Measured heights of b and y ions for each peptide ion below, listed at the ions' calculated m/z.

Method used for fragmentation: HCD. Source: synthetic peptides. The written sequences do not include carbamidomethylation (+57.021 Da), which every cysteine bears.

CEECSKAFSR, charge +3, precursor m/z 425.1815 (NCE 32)
175.119=48 [y(1)] 262.151=22 [y(2)] 290.081=15 [b(2)] 304.679=6 [y(5)++] 348.195=9 [y(6)++] 409.219=53 [y(3)] 419.123=9 [b(3)] 428.211=34 [y(7)++]
480.257=100 [y(4)] 492.732=24 [y(8)++] 557.253=17 [y(9)++] 608.352=22 [y(5)] 695.383=29 [y(6)] 855.414=12 [y(7)]

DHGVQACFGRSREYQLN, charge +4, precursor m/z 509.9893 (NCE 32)
133.061=100 [y(1)] 246.145=7 [y(2)] 253.093=70 [b(2)] 269.124=7 [b(5)++] 304.643=5 [b(6)++] 310.115=20 [b(3)] 409.183=29 [b(4)] 537.242=11 [b(5)]
561.786=4 [y(9)++] 597.938=72 [b(15)+++] 608.270=11 [b(11)++] 608.279=11 [b(6)] 635.320=18 [y(10)++] 635.632=24 [b(16)+++] 715.336=10 [y(11)++] 750.842=12 [b(13)++]
750.854=12 [y(12)++] 896.403=12 [b(15)++]

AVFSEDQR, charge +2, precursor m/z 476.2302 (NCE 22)
171.113=36 [b(2)] 175.119=1 [y(1)] 303.178=9 [y(2)] 317.643=1 [y(5)++] 318.181=6 [b(3)] 391.177=59 [y(6)++] 405.213=2 [b(4)] 418.204=5 [y(3)]
440.712=3 [y(7)++] 534.256=1 [b(5)] 547.247=12 [y(4)] 634.279=40 [y(5)] 649.283=1 [b(6)] 781.348=100 [y(6)] 880.416=1 [y(7)]

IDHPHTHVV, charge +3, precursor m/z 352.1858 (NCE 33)
118.086=40 [y(1)] 217.155=49 [y(2)] 229.118=12 [b(2)] 345.190=16 [y(6)++] 354.214=71 [y(3)] 366.177=53 [b(3)] 413.720=5 [y(7)++] 419.701=6 [b(7)++]
455.261=39 [y(4)] 471.233=8 [y(8)++] 592.320=24 [y(5)] 600.289=11 [b(5)] 689.373=100 [y(6)] 701.337=7 [b(6)]

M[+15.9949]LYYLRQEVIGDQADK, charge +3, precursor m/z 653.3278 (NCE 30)
147.113=8 [y(1)] 261.127=18 [b(2)] 262.140=8 [y(2)] 333.177=4 [y(3)] 373.688=3 [y(7)++] 424.190=14 [b(3)] 461.235=9 [y(4)] 492.752=2 [b(7)++]
557.273=10 [b(8)++] 576.262=3 [y(5)] 587.253=1 [b(4)] 606.808=3 [b(9)++] 629.823=10 [y(11)++] 633.284=27 [y(6)] 686.365=17 [y(12)++] 746.368=19 [y(7)]
767.897=50 [y(13)++] 845.436=8 [y(8)] 849.428=100 [y(14)++] 856.439=1 [b(6)] 905.970=17 [y(15)++] 974.479=2 [y(9)] 1113.540=6 [b(8)] 1212.608=4 [b(9)]

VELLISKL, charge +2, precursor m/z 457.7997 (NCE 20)
132.102=7 [y(1)] 229.118=89 [b(2)] 260.197=5 [y(2)] 342.202=30 [b(3)] 343.744=7 [y(6)++] 347.229=18 [y(3)] 392.252=8 [b(7)++] 408.265=1 [y(7)++]
455.286=16 [b(4)] 460.313=36 [y(4)] 568.370=9 [b(5)] 573.397=37 [y(5)] 655.403=4 [b(6)] 686.481=100 [y(6)] 783.497=5 [b(7)] 815.524=17 [y(7)]

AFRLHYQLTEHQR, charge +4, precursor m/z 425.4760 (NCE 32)
175.119=52 [y(1)] 219.113=7 [b(2)] 220.622=51 [y(3)++] 303.178=100 [y(2)] 313.182=39 [b(5)++] 335.667=16 [y(5)++] 375.214=27 [b(3)] 392.209=20 [y(6)++]
394.714=23 [b(6)++] 440.236=84 [y(3)] 442.230=4 [y(10)+++] 456.238=5 [y(7)++] 458.743=90 [b(7)++] 488.298=15 [b(4)] 494.264=4 [y(11)+++] 515.285=23 [b(8)++]
537.770=15 [y(8)++] 543.287=23 [y(12)+++] 565.809=4 [b(9)++] 569.279=53 [y(4)] 625.357=83 [b(5)] 670.327=72 [y(5)] 783.411=51 [y(6)] 788.420=25 [b(6)]
916.479=6 [b(7)]

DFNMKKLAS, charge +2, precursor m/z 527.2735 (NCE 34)
106.050=100 [y(1)] 177.087=35 [y(2)] 263.103=45 [b(2)] 339.204=5 [y(6)++] 377.146=41 [b(3)] 396.226=50 [y(7)++] 418.266=29 [y(4)] 469.760=38 [y(8)++]
474.752=24 [b(8)++] 508.186=6 [b(4)] 546.361=33 [y(5)] 677.401=31 [y(6)] 764.376=10 [b(6)] 791.444=27 [y(7)] 877.460=11 [b(7)]